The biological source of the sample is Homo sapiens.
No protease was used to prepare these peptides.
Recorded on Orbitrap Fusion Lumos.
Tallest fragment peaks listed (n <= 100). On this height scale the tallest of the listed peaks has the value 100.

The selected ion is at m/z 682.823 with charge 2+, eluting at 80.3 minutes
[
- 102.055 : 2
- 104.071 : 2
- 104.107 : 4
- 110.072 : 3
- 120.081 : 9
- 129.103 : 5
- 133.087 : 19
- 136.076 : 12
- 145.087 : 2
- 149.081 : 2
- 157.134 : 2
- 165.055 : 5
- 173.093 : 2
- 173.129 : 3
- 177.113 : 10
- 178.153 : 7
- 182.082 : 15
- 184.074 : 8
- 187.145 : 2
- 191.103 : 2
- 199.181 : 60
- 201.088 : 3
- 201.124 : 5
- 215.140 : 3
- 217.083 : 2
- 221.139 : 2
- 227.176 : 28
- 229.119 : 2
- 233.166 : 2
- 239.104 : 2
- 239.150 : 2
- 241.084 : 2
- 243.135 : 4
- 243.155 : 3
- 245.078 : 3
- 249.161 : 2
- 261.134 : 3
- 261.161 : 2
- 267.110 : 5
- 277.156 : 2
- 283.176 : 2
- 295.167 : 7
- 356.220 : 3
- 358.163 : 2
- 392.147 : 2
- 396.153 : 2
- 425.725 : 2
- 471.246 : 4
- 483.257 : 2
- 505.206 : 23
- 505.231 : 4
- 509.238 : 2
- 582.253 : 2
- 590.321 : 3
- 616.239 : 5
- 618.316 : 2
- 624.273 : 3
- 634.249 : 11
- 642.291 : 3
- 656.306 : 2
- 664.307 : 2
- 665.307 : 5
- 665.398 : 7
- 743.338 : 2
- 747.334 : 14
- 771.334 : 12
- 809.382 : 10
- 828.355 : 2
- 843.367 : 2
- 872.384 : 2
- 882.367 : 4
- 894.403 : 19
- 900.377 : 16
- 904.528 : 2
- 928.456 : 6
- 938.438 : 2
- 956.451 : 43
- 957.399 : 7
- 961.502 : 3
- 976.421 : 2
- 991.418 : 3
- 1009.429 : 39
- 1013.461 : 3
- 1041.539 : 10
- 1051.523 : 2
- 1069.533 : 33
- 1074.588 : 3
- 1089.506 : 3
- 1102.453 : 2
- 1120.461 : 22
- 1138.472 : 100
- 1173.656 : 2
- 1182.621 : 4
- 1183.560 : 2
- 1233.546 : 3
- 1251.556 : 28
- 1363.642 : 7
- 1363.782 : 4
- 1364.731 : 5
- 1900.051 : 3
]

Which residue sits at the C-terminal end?
Tyrosine [Y].

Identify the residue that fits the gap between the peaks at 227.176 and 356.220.
The gap equals 129.044 and corresponds to glutamate (E), which has a residue mass of 129.043.

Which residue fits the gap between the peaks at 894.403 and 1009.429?
A residue mass of 115.027, that of aspartate (D), matches the observed gap of 115.026.

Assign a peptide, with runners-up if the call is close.
LLEDFLEHEGY
Match confidence: confident
Could also be: none close

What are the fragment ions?
182.082 y1; 239.104 y2; 505.206 y4; 634.249 y5; 747.334 y6; 894.403 y7; 1009.429 y8; 1138.472 y9; 1251.556 y10; 227.176 b2; 356.220 b3; 471.246 b4; 618.316 b5; 1183.560 b10; 616.239 y5-18; 991.418 y8-18; 1120.461 y9-18; 1233.546 y10-18; 199.181 a2; 590.321 a5; 215.140 internal LE-28; 217.083 internal ED-28; 233.166 internal FL-28; 243.135 internal LE; 245.078 internal ED; 261.161 internal FL; 267.110 internal EH; 358.163 internal LED; 392.147 internal EDF; 396.153 internal EHE; 505.231 internal LEDF; 509.238 internal LEHE; 102.055 imm(E); 110.072 imm(H); 120.081 imm(F); 136.076 imm(Y)